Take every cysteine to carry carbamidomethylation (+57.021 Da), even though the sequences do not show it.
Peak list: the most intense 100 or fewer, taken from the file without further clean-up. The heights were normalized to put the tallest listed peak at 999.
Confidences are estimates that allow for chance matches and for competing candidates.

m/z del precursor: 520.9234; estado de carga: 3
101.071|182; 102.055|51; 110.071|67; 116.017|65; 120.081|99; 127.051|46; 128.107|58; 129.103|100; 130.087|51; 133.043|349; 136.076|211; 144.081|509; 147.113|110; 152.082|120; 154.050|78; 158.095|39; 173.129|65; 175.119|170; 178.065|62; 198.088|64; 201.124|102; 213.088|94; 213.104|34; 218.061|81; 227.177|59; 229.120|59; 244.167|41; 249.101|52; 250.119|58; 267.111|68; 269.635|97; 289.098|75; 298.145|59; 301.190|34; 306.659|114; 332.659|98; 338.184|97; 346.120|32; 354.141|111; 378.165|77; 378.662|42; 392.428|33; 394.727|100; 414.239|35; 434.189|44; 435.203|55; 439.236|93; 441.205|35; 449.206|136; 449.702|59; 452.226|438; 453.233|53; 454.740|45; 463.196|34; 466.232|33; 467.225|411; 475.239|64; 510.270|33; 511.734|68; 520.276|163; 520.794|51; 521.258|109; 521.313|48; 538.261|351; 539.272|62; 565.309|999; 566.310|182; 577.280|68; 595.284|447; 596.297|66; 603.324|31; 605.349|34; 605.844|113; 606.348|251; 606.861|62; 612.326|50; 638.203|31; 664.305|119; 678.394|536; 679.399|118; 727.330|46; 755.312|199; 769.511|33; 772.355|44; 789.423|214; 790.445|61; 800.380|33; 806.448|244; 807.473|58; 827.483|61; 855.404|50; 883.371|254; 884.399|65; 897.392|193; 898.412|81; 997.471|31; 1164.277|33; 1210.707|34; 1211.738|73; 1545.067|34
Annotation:
m/z 175.119: y1 +R
m/z 338.184: y2 +Y
m/z 452.226: y3 +N
m/z 565.309: y4 +I
m/z 678.394: y5 +I
m/z 806.448: y6 +Q
m/z 267.111: b2 +[+42.0106]-HS
m/z 354.141: b3 +S
m/z 467.225: b4 +L
m/z 538.261: b5 +A
m/z 269.635: b5++
m/z 595.284: b6 +G
m/z 298.145: b6++
m/z 755.312: b7 +C
m/z 378.165: b7++
m/z 883.371: b8 +Q
m/z 158.095: y1-NH3
m/z 435.203: y3-NH3
m/z 789.423: y6-NH3
m/z 475.239: y7-NH3++
m/z 249.101: b2-H2O
m/z 577.280: b6-H2O
m/z 152.082: a1
m/z 510.270: a5
m/z 173.129: internal SL-CO
m/z 201.124: internal SL
m/z 218.061: internal GC
m/z 227.177: internal II
m/z 289.098: internal CQ
m/z 346.120: internal GCQ
m/z 101.071: Imm-Q
m/z 110.071: Imm-H
m/z 133.043: Imm-C(cam)
m/z 136.076: Imm-Y
m/z 453.233: y3 isotope
m/z 566.310: y4 isotope
m/z 679.399: y5 isotope
ID: [+42.0106]-HSSLAGCQIINYR
Confidence: confident
Next best: none in contention
PTMs: acetylation on the N-terminus; Precursor mass error: -2.0 ppm; Explained intensity: 59%; Cleavages seen: 11 of 12; Observed mass: 1559.748 Da; Order not fixed by the main ion series: H1-S2

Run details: The sample under study is from Homo sapiens. Peptides were generated by digestion with trypsin. Fragmentation mode: HCD.